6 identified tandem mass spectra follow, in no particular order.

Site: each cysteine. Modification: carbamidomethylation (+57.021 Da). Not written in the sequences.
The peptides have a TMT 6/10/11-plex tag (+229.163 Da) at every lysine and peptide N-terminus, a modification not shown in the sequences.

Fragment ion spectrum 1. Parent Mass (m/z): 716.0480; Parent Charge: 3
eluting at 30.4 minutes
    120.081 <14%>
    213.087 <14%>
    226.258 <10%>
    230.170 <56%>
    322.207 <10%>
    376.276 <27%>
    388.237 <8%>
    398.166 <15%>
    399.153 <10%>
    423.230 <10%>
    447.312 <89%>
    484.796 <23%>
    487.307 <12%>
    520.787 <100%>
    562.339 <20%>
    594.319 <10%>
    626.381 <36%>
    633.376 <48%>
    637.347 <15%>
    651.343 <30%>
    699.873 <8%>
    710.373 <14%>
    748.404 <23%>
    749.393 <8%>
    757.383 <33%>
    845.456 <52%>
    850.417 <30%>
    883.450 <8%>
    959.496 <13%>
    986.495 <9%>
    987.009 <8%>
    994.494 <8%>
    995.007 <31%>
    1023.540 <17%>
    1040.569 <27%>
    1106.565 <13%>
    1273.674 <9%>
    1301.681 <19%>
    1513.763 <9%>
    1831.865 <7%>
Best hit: GTVRPANDFNPDADAK (confident, 99%)
Labelled peaks: b8(2+) = 520.787, y2 = 447.312, tag ion = 230.170, y6 = 845.456, y4 = 633.376, b4-17 = 626.381, b12(2+) = 757.383, b10(2+) = 651.343, b14(2+) = 850.417, y1 = 376.276, b8 = 1040.569, y5 = 748.404, y3 = 562.339, b10 = 1301.681, b8-17 = 1023.540, int(PAND) = 398.166, Imm-F = 120.081, precursor-17(3+) = 710.373, int(PD) = 213.087, y7 = 959.496, y8 = 1106.565, b3 = 487.307, y6(2+) = 423.230, b9(2+) = 594.319, int(PDAD) = 399.153, b4(2+) = 322.207, b12 = 1513.763, b2 = 388.237, b11(2+) = 699.873

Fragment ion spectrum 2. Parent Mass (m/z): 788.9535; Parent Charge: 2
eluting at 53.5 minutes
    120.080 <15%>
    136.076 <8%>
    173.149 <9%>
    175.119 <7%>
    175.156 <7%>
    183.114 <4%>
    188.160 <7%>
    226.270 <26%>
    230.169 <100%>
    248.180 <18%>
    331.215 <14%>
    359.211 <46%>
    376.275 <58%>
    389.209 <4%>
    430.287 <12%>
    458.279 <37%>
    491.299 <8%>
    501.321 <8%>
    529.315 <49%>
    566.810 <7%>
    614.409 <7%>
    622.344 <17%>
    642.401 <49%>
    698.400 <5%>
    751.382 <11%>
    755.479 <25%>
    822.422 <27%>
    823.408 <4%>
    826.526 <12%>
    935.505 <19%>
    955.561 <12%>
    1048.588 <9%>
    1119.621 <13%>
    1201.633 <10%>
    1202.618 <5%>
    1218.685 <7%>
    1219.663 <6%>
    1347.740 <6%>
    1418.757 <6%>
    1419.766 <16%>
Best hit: EVALLAEMDK (confident, 99%)
Labelled peaks: tag ion = 230.169, y1 = 376.275, b4 = 642.401, b3 = 529.315, b1 = 359.211, b2 = 458.279, y5 = 822.422, b5 = 755.479, y6 = 935.505, y3 = 622.344, a1 = 331.215, y8 = 1119.621, b6 = 826.526, a2 = 430.287, b7 = 955.561, y4 = 751.382, b9 = 1201.633, y7 = 1048.588, y2 = 491.299, a3 = 501.321, y9 = 1218.685, a4 = 614.409

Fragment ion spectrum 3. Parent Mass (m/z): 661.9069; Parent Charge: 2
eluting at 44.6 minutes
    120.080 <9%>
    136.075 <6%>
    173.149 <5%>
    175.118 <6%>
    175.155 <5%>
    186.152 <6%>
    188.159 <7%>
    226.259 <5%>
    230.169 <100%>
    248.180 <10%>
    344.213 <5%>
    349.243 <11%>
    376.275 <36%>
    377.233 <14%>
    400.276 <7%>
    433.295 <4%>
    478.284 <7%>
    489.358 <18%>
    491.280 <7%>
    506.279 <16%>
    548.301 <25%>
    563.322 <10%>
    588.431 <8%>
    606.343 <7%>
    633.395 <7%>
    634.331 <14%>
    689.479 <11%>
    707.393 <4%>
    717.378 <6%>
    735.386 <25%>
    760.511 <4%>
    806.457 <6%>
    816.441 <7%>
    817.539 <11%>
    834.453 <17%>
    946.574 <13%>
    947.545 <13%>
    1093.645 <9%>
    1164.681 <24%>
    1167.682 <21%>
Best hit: FEGATVLK (confident, 99%)
Labelled peaks: tag ion = 230.169, y1 = 376.275, b5 = 735.386, y2 = 489.358, b6 = 834.453, b2 = 506.279, b1 = 377.233, b4 = 634.331, b7 = 947.545, y7 = 946.574, y6 = 817.539, y4 = 689.479, a1 = 349.243, Imm-F = 120.080, y3 = 588.431, a4 = 606.343, a2 = 478.284, b6-18 = 816.441, a6 = 806.457, b5-18 = 717.378, a5 = 707.393, y5 = 760.511

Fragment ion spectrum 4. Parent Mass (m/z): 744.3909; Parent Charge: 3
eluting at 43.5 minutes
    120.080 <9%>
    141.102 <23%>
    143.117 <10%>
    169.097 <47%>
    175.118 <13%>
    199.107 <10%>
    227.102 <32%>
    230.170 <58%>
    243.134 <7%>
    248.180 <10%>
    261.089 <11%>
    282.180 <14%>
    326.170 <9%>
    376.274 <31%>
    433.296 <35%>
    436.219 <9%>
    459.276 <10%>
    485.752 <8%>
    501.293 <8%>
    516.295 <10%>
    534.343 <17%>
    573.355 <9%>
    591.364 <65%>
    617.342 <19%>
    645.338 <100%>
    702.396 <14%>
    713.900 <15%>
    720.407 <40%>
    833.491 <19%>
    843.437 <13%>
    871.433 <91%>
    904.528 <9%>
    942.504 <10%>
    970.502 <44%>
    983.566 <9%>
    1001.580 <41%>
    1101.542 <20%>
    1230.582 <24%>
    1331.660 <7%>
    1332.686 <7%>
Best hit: GATGEPEVMEPALEGTGK (confident, 99%)
Labelled peaks: b5 = 645.338, b7 = 871.433, y4 = 591.364, tag ion = 230.170, int(PA) = 169.097, b8 = 970.502, y8 = 1001.580, y5 = 720.407, y2 = 433.296, int(EP) = 227.102, y1 = 376.274, b10 = 1230.582, int(PA-28) = 141.102, b9 = 1101.542, y6 = 833.491, a5 = 617.342, y3 = 534.343, int(PAL) = 282.180, y5-18 = 702.396, a7 = 843.437, int(ME) = 261.089, b4 = 516.295, b3 = 459.276, a8 = 942.504, int(EP-28) = 199.107, int(PEV) = 326.170, y8-18 = 983.566, y4-18 = 573.355, y7 = 904.528, y8(2+) = 501.293, int(LE) = 243.134

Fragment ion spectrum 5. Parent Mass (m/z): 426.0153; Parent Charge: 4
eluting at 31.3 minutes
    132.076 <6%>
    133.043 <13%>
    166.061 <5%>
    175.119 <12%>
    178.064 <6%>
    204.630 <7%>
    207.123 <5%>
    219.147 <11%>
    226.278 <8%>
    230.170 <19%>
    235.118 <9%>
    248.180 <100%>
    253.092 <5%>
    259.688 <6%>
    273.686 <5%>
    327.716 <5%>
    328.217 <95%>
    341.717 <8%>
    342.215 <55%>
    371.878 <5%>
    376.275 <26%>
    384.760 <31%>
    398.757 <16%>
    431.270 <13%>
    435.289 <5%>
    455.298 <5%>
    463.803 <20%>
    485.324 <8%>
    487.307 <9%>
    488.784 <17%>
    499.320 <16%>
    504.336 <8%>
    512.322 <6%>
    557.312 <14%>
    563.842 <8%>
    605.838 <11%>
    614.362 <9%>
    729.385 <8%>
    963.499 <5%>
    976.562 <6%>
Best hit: RIVAVTGAEAQK (confident, 99%)
Labelled peaks: y1 = 376.275, b7(2+) = 463.803, tag ion = 230.170, b8(2+) = 499.320, y2-17 = 487.307, b9(2+) = 563.842, y2 = 504.336, b6(2+) = 435.289

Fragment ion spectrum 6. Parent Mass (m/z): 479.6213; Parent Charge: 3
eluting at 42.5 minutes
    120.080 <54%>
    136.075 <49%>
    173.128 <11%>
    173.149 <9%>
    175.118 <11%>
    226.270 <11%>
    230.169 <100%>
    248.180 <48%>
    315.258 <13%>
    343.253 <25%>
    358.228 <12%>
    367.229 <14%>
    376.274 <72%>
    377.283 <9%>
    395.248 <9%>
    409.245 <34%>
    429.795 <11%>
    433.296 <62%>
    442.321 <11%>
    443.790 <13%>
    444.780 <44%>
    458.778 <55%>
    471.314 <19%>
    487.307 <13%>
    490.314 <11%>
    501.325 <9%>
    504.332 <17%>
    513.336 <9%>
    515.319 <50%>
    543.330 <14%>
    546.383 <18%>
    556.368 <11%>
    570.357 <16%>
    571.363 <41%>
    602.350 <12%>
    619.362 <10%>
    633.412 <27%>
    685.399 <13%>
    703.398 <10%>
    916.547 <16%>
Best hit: LVNETFQK (confident, 99%)
Labelled peaks: tag ion = 230.169, y1 = 376.274, Imm-F = 120.080, b1 = 343.253, y2 = 504.332, y2-17 = 487.307, b4 = 685.399, a1 = 315.258, b3 = 556.368, b2 = 442.321

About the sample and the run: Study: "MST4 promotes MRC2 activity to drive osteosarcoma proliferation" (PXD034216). Organism(s): Homo sapiens. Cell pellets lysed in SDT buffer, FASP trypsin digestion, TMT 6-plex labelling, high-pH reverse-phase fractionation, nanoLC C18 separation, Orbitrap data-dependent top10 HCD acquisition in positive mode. Recorded for this sample: strain: SaOS-2; material: osteosarcoma cells; tmt mix: MST4 overexpression and empty vector control, three replicates each. The protein sample was treated with trypsin for digestion. Instrument: Orbitrap Fusion; fragmentation: HCD.